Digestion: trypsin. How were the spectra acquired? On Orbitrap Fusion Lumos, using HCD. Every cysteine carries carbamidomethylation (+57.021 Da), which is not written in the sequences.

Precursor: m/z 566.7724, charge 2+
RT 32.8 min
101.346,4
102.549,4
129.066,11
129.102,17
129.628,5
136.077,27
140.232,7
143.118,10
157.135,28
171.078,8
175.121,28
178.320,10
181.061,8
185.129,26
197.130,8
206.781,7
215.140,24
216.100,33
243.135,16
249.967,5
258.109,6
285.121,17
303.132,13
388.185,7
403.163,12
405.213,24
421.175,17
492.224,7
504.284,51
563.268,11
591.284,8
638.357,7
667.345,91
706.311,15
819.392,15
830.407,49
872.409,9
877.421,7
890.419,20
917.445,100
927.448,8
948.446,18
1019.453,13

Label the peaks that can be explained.
y1 175.121
y3 405.213
y4 504.284
y5 667.345
y6 830.407
y7 917.445
b2 216.100
b3 303.132
y3-NH3 388.185
b3-H2O 285.121
imm. Y 136.077

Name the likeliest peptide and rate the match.
TNSYYVTER
ID confidence: almost certain, 99%

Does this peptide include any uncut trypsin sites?
No, none.

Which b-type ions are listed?
b2 and b3.